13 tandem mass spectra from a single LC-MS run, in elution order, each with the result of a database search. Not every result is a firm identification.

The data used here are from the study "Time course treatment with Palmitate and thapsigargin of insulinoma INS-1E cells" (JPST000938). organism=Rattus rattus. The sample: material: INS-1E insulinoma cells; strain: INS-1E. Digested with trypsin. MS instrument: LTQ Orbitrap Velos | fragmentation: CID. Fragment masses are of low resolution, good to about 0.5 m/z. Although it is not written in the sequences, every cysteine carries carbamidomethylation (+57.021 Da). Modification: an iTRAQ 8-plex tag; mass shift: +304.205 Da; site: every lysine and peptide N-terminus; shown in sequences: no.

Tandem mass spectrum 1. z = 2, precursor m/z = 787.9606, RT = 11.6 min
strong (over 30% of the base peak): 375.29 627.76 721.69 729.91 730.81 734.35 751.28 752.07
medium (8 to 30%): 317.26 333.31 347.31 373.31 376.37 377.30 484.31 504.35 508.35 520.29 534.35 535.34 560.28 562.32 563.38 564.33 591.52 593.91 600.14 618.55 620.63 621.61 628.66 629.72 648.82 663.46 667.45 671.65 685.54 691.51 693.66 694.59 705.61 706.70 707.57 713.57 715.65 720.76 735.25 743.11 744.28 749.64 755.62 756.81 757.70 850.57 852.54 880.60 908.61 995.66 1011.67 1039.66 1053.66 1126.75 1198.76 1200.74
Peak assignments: no assignments
First choice: no confident match
Precursor neutral mass: 1573.907 Da

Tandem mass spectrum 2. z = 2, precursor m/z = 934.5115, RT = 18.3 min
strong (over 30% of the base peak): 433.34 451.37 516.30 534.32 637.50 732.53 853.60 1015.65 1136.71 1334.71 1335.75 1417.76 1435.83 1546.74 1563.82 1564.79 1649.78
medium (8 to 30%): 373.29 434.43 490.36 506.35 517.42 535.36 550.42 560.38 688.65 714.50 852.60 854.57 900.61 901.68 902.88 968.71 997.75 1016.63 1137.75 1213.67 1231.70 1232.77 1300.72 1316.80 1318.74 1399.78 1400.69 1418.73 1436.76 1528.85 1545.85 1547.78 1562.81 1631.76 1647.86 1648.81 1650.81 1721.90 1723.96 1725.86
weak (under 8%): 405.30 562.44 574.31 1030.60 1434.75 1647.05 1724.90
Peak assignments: a1 (405.30) | b1 (433.34) | b1 13C (434.43) | y1 (451.37) | a2 (506.35) | b2-H2O (516.30) | b2 (534.32) | b2 13C (535.36) | y2 (550.42) | y3 (637.50) | b4-H2O (714.50) | b4 (732.53) | y5 (853.60) | y5 13C (854.57) | b6 (900.61) | b6 13C (901.68) | y6 (968.71) | b7 (1015.65) | b7 13C (1016.63) | y8 (1136.71) | y8 13C (1137.75) | b9-H2O (1213.67) | b9 (1231.70) | b9 13C (1232.77) | b10-H2O (1300.72) | y10-H2O (1316.80) | b10 (1318.74) | y10 (1334.71) | y10 13C (1335.75) | b11-H2O (1399.78) | b11-H2O 13C (1400.69) | b11 (1417.76) | b11 13C (1418.73) | y11 (1435.83) | y11 13C (1436.76)
First choice: QTPTPADSESVK
Match confidence: 99%
Molecular formula: C66[13C]14H134N20[15N]2O28; Mass error: -3.4 ppm; Precursor neutral mass: 1867.008 Da

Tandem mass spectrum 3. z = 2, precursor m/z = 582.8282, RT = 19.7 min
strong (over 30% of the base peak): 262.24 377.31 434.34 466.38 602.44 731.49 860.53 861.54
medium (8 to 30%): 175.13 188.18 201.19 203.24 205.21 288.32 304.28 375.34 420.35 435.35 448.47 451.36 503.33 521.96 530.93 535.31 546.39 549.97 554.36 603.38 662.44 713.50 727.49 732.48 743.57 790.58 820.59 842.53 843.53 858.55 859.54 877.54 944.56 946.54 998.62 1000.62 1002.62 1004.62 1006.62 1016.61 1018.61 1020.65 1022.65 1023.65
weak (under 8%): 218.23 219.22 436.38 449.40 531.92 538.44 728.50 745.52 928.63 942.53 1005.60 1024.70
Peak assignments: y1 (175.13) | y2 (288.32) | y3 (375.34) | b1 (434.34) | b1 13C (435.35) | y4 (503.33) | a2 (535.31) | y5 (602.44) | y5 13C (603.38) | b3 (662.44) | y6-H2O (713.50) | y6 (731.49) | y6 13C (732.48) | b4 (790.58) | b5-NH3 (860.53) | b5-NH3 13C (861.54) | b5 (877.54)
First choice: EEVQSLR
Match confidence: 75%
Not ruled out: EEVQSIR, probability 5%
Precursor neutral mass: 1163.642 Da

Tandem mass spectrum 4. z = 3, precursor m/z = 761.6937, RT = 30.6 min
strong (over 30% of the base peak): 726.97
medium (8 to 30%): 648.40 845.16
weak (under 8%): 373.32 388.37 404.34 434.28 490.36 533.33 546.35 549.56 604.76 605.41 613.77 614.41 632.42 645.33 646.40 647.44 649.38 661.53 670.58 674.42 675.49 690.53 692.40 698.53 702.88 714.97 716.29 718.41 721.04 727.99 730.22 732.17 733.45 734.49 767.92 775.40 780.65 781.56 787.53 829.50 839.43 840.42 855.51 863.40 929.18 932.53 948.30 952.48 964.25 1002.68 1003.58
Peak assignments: no assignments
First choice: unidentified
Precursor neutral mass: 2282.059 Da

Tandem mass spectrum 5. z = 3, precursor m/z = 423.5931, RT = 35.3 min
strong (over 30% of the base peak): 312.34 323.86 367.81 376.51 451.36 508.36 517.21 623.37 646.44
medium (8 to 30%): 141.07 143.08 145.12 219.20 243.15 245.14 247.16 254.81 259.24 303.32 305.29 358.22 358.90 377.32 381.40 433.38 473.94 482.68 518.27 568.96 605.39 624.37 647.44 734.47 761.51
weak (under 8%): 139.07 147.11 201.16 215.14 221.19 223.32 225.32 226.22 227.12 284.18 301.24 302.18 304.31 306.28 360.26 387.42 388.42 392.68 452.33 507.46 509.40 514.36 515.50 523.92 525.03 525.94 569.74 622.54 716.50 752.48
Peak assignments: no assignments
First choice: none found
Precursor neutral mass: 1267.757 Da

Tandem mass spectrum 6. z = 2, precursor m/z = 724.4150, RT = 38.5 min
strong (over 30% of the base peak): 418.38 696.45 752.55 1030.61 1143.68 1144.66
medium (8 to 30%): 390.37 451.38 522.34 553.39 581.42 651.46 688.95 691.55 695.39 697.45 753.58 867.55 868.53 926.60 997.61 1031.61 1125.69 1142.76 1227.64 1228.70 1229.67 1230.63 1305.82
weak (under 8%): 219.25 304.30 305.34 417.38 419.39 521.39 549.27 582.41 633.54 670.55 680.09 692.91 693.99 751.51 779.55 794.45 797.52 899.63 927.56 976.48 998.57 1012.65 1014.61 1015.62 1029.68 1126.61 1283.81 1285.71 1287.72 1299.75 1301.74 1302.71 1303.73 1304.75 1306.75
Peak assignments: a1 (390.37) | b1 (418.38) | b1 13C (419.39) | y1 (451.38) | y2 (522.34) | a2 (553.39) | b2 (581.42) | b2 13C (582.41) | y3-H2O (633.54) | y3 (651.46) | b3 (696.45) | b3 13C (697.45) | y4 (752.55) | y4 13C (753.58) | b4-H2O (779.55) | b4 (797.52) | y5 (867.55) | y5 13C (868.53) | b5 (926.60) | b5 13C (927.56) | b6 (997.61) | b6 13C (998.57) | y6-H2O (1012.65) | y6 (1030.61) | y6 13C (1031.61)
First choice: LYDTEAK
Match confidence: 99%
Molecular formula: C51[13C]14H106N14[15N]2O20; Mass error: -1.7 ppm; Precursor neutral mass: 1446.815 Da

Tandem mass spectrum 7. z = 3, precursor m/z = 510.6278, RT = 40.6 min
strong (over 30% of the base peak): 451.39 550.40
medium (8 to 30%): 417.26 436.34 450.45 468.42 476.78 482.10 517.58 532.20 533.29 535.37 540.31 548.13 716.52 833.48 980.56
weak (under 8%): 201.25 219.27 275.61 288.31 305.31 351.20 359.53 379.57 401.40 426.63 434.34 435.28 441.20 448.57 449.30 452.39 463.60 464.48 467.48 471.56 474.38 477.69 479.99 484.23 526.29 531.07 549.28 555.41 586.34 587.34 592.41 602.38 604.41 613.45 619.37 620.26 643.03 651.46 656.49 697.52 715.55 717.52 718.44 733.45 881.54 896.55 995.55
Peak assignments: b5++ (417.26) | y1 (451.39) | y1 13C (452.39) | a2 (535.37) | b7++ (540.31) | y2 (550.40) | y3 (697.52) | b5 (833.48) | b6 (980.56)
First choice: EEVNGFVK
Match confidence: 45%
Precursor neutral mass: 1528.862 Da

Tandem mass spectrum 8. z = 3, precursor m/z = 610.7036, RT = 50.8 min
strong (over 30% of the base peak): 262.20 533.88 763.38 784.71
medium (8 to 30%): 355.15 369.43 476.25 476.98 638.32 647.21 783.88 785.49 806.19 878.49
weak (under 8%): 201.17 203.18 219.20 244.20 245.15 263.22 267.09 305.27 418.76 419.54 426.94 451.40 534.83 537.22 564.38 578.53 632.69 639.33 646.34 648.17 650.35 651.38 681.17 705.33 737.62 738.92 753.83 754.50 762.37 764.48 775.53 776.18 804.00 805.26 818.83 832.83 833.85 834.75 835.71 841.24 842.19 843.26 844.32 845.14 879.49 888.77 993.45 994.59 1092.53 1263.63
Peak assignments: y6++ or b1++ (369.43) | y8++ (476.25)
First choice: KAAITIQSSFR
Match confidence: 40%
Precursor neutral mass: 1829.089 Da

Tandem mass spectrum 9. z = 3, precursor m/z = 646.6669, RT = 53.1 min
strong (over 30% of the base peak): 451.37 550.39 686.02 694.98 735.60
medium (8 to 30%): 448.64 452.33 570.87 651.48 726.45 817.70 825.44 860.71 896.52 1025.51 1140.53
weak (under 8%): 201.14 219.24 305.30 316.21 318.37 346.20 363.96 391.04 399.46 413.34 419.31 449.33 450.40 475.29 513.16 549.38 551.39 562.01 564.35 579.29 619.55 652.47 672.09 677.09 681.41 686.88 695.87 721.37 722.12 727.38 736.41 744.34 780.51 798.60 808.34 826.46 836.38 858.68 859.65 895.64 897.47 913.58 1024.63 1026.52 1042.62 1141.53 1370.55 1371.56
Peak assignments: b1 (419.31) | b5++ or y5-H2O++ (448.64) | y1 (451.37) | y1 13C (452.33) | y2 (550.39) | b7++ (570.87) | b2 (579.29) | y3 (651.48) | y3 13C (652.47) | b9-H2O++ (686.02) | b9++ (694.98) | b3 (726.45) | b3 13C (727.38) | b10-H2O++ (735.60) | b10++ (744.34) | y4-H2O (780.51) | y4 (798.60) | b4 (825.44) | b4 13C (826.46) | b5 or y5-NH3 (896.52) | y5 (913.58) | y6-H2O (1024.63) | b6 (1025.51) | b6 13C (1026.52) | y6 (1042.62) | b7 (1140.53) | b7 13C (1141.53)
First choice: NCM(+15.99)VAEDFTVK
Match confidence: 99%
Molecular formula: C69[13C]14H136N20[15N]2O26S2; Mass error: -3.1 ppm; Precursor neutral mass: 1936.979 Da

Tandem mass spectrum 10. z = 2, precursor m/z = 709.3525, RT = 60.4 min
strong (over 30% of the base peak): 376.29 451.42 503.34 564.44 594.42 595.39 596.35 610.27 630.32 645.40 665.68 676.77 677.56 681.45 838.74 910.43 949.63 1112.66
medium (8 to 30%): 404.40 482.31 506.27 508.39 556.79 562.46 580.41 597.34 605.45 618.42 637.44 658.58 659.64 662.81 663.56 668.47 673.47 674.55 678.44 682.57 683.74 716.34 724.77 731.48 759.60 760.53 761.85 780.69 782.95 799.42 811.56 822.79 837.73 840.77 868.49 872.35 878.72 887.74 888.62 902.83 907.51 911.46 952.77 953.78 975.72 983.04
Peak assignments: no assignments
First choice: no confident match
Precursor neutral mass: 1416.690 Da

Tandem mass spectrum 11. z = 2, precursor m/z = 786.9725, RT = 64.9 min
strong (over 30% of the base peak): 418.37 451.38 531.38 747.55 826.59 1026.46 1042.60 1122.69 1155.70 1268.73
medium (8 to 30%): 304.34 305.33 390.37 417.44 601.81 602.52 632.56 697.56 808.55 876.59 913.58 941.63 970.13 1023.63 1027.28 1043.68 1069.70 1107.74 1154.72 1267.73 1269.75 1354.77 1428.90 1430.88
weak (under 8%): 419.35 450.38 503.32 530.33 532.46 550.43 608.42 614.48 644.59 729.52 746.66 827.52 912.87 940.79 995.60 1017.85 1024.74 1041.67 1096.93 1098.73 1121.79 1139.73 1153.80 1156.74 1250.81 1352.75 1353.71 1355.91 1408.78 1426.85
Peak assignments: a1 (390.37) | b1 (418.37) | b1 13C (419.35) | y1 (451.38) | b2 (531.38) | y2 (550.43) | b3-H2O (614.48) | b3 (632.56) | y3 (697.56) | b4-H2O (729.52) | b4 (747.55) | y4-H2O (808.55) | y4 (826.59) | y4 13C (827.52) | b5 (876.59) | y5 (941.63) | a6 (995.60) | b6 (1023.63) | y6 (1042.60) | y6 13C (1043.68) | b7 (1122.69) | y7 (1155.70) | y7 13C (1156.74)
First choice: LITDEFVK
Match confidence: 99%
Molecular formula: C59[13C]14H121N15[15N]2O20; Mass error: -5.1 ppm; Precursor neutral mass: 1571.930 Da

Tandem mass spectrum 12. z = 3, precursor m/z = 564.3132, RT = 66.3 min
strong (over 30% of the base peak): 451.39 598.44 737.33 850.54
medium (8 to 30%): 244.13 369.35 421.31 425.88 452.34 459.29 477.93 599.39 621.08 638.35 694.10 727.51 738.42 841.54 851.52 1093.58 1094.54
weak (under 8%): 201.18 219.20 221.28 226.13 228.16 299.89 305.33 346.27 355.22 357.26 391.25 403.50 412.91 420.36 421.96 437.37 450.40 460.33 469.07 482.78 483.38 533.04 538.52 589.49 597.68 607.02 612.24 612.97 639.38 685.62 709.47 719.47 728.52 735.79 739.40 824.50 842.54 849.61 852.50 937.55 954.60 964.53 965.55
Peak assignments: y5++ (450.40) | y1 (451.39) | y1 13C (452.34) | b7++ (482.78) | y2 (598.44) | y2 13C (599.39) | b9++ (621.08) | b3 (638.35) | b3 13C (639.38) | y3-H2O (709.47) | y3 (727.51) | y3 13C (728.52) | b7 (964.53) | b7 13C (965.55) | b8 (1093.58) | b8 13C (1094.54)
First choice: GYLPGTAEM(+15.99)K
Match confidence: 60%
Precursor neutral mass: 1689.918 Da

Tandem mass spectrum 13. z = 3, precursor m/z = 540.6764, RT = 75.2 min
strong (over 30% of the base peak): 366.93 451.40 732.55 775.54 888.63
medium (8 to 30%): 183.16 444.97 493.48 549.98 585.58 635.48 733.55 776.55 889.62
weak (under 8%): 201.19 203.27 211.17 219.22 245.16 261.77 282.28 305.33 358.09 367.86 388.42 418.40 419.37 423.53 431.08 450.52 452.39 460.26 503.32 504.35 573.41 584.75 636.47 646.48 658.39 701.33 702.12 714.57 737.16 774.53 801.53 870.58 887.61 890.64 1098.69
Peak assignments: y4++ (366.93) | b4++ (388.42) | b1 (418.40) | b1 13C (419.37) | y5++ (423.53) | b5++ (444.97) | y1 (451.40) | y1 13C (452.39) | b6++ (493.48) | b7++ (549.98) | b8++ (585.58) | y3 (635.48) | y3 13C (636.47) | b3 (646.48) | y4 (732.55) | y4 13C (733.55) | b4 (775.54) | b4 13C (776.55) | b5-H2O (870.58) | b5 (888.63) | b5 13C (889.62)
First choice: LLDELPIAK
Match confidence: 99%
Molecular formula: C61[13C]14H130N16[15N]2O20; Mass error: -2.8 ppm; Precursor neutral mass: 1619.007 Da